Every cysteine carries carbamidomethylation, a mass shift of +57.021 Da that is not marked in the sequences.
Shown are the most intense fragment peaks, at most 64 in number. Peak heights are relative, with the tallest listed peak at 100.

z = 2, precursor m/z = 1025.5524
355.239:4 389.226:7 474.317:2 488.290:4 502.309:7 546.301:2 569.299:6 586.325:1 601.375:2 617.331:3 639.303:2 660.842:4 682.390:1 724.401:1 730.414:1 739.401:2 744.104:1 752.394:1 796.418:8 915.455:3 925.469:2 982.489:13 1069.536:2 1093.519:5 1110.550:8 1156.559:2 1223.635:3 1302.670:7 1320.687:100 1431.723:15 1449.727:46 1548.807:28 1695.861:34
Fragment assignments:
| m/z | ion |
|---|---|
| 355.239 | b4 |
| 502.309 | b5 |
| 569.299 | y5 |
| 601.375 | b6 |
| 660.842 | y13(2+) |
| 682.390 | y6 |
| 730.414 | b7 |
| 739.401 | y7 |
| 796.418 | y8 |
| 925.469 | y9 |
| 982.489 | y10 |
| 1093.519 | y11-NH3 |
| 1110.550 | y11 |
| 1223.635 | y12 |
| 1302.670 | y13-H2O |
| 1320.687 | y13 |
| 1431.723 | y14-H2O |
| 1449.727 | y14 |
| 1548.807 | y15 |
| 1695.861 | y16 |
Call: IAAVFVEPIQGEGGIYSATK
Match probability: 0.99
PTMs: none
Mass error: +5.8 ppm
Intensity explained: 90%
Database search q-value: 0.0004
Precursor neutral mass: 2049.090 Da
Stretches of unproven order: I1-V4, Y16-K20

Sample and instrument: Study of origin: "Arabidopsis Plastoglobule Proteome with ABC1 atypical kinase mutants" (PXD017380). The sample was sourced from Arabidopsis thaliana. The sample: strain: Col-0; time: 2.5 weeks growth; medium: soil, 16 hour photoperiod. The proteins had been digested by trypsin. Analysis was carried out on Q Exactive.